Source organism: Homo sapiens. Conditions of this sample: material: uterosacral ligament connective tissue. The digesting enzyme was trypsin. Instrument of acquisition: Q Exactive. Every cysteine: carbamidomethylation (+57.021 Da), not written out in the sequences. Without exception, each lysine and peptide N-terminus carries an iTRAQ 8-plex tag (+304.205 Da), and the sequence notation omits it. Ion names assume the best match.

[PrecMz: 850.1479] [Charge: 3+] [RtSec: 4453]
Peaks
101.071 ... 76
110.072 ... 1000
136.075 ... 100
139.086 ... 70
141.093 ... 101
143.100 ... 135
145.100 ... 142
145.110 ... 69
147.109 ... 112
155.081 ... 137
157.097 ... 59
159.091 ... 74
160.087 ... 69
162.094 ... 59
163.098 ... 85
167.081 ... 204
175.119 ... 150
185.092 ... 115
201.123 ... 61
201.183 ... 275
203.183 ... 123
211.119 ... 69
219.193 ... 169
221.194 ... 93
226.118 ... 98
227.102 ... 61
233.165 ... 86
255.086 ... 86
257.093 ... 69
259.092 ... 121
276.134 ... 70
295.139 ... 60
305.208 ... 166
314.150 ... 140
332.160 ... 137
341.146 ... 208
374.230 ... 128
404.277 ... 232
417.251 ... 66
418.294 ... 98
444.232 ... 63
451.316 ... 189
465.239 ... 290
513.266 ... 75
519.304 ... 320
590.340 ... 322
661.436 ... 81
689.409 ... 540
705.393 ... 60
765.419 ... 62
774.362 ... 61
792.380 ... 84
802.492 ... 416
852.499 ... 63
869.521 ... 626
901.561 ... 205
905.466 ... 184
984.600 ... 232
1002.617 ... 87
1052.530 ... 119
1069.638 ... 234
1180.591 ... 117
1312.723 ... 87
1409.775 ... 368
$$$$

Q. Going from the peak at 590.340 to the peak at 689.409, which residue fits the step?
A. The residue mass of valine (V) is 99.068, which matches the gap of 99.069.

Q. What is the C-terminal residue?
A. R (arginine).

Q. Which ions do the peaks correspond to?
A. y1 = 175.12, y8 = 869.52, y10 = 1069.64, y13 = 1312.72, y14 = 1409.78, y14++ = 705.39, b1 = 404.28, b2 = 519.30, b3 = 590.34, b4 = 689.41, b5 = 802.49, b6 = 901.56, b7 = 1002.62, y8-NH3 = 852.50, y15-NH3++ = 765.42, b7-H2O = 984.60, internal PG = 155.08, internal VT = 201.12, internal PGA = 226.12, internal PGAD = 341.15, imm H = 110.07

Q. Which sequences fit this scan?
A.
1. VDAVLVTHPGADSLPGLNSLLR - 99%

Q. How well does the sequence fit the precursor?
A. The error is -4.3 ppm, given a calculated m/z of 850.1515.

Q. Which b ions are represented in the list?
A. b1, b2, b3, b4, b5, b6 and b7.

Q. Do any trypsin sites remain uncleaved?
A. No site was missed.

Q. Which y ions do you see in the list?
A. y1, y8, y10, y13 and y14.